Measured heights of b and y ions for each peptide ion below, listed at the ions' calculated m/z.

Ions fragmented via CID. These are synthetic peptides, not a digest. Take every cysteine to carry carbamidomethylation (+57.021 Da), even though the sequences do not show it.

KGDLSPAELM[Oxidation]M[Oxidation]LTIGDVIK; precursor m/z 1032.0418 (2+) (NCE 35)
359.265 5 y3
501.267 15 b5
529.763 5 b10^2
531.314 20 y5
644.398 10 y6
745.445 15 y7
766.889 5 b14^2
781.912 5 y14^2
795.399 5 b15^2
798.399 15 b8
825.428 5 y15^2
858.529 15 y8
881.970 5 y16^2
902.447 15 b17^2
911.483 20 b9
958.989 5 b18^2
967.994 100 y18^2
1005.565 10 y9
1152.600 5 y10
1265.684 10 y11
1318.638 5 b12
1394.727 5 y12
1419.686 5 b13
1532.770 5 b14
1562.817 25 y14

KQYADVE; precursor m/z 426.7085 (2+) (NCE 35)
148.060 35 y1
247.129 14 y2
257.161 3 b2
353.182 13 b6^2
362.156 8 y3
420.224 13 b3
433.193 3 y4
491.261 8 b4
596.256 6 y5
606.288 22 b5
705.357 100 b6

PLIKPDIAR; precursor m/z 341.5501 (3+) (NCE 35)
211.144 21 b2
246.156 13 y2
275.192 2 b5^2
324.228 9 b3
350.211 48 y6^2
359.240 28 y3
406.753 47 y7^2
452.323 2 b4
463.295 100 y8^2
474.267 11 y4
571.320 95 y5
699.415 8 y6

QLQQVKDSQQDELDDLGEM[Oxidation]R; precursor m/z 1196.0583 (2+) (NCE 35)
370.208 7 b3
508.218 13 y4
597.336 7 b5
621.302 100 y5
736.329 97 y6
840.457 23 b7
851.356 17 y7
897.894 13 y15^2
927.489 10 b8
947.428 13 y16^2
964.440 23 y8
970.963 3 b17^2
1011.458 7 y17^2
1035.485 17 b18^2
1055.548 3 b9
1075.487 23 y18^2
1093.483 73 y9
1208.510 10 y10
1298.634 20 b11
1336.568 10 y11
1464.627 3 y12
1540.760 3 b13
1551.659 67 y13
1655.787 23 b14
1666.686 33 y14
1770.814 27 b15
1794.781 13 y15
1893.849 3 y16